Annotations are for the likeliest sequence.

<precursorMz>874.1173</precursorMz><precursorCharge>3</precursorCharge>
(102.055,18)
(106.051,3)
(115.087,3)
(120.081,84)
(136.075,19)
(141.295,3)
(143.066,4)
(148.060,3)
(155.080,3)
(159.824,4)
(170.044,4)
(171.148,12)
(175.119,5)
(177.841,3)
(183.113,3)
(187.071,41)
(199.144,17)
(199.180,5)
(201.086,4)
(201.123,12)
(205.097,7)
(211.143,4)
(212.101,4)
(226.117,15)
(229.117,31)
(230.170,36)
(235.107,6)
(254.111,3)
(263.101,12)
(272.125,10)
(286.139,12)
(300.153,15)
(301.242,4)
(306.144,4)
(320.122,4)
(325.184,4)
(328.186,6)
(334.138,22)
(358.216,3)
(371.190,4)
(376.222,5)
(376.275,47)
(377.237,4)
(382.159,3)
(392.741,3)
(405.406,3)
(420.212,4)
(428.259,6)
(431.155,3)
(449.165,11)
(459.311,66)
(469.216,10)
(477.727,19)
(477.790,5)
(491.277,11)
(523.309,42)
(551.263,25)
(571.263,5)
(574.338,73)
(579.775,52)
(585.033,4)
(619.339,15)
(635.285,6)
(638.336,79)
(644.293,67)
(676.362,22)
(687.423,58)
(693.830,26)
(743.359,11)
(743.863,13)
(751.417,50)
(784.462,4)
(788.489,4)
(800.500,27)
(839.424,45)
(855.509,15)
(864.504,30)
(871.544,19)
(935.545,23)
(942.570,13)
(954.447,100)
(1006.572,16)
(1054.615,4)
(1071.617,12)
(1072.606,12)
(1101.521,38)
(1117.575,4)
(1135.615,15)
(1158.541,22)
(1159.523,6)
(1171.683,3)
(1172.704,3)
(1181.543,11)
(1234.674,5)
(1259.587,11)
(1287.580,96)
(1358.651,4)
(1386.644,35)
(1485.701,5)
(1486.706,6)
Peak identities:
376.275  y1 +K(tmt)
523.309  y2 +M(ox)
638.336  y3 +D
751.417  y4 +L
376.222  y4 2+
864.504  y5 +L
935.545  y6 +A
1006.572  y7 +A
1135.615  y8 +E
1234.674  y9 +V
377.237  b1 +(tmt)-F
491.277  b2 +N
619.339  b3 +Q
676.362  b4 +G
839.424  b5 +Y
954.447  b6 +D
1101.521  b7 +F
1158.541  b8 +G
1287.580  b9 +E
1386.644  b10 +V
1485.701  b11 +V
459.311  y2-CH4SO
574.338  y3-CH4SO
687.423  y4-CH4SO
800.500  y5-CH4SO
871.544  y6-CH4SO
1071.617  y8-CH4SO
1259.587  a9
1358.651  a10
171.148  int. VV-CO
187.071  int. GE
199.144  int. VV
201.086  int. EA
201.123  int. EV-CO
205.097  int. FG
229.117  int. EV
235.107  int. DF-CO
254.111  int. EAA-H2O
263.101  int. DF
272.125  int. EAA
286.139  int. GEV
300.153  int. VEA
320.122  int. DFG
328.186  int. EVV
334.138  int. FGE
371.190  int. VEAA
449.165  int. DFGE
102.055  E immonium
120.081  F immonium
136.075  Y immonium
230.170  tag ion
1486.706  b11 M+1
What it could be: {"(tmt)-FNQGYDFGEVVEAALLDM(ox)K(tmt)": 0.99}
Modifications: a TMT 6/10/11-plex tag on the N-terminus, oxidation on M18 and a TMT 6/10/11-plex tag on K19 | Theoretical neutral mass: 2619.3296 Da | Precursor mass error: +0.2 ppm | Matched intensity: 76% | Bonds covered: 18 of 18 | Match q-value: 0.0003 | Residues whose order the peaks leave open: none

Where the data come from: The sample was sourced from Qipengyuania flava. The sample: strain: 21-3; genome: CP032228; material: cells; genotype: wild type; medium: 2216E marine broth in artificial seawater. The digestion used trypsin. How were the spectra acquired? On Q Exactive Plus, using HCD.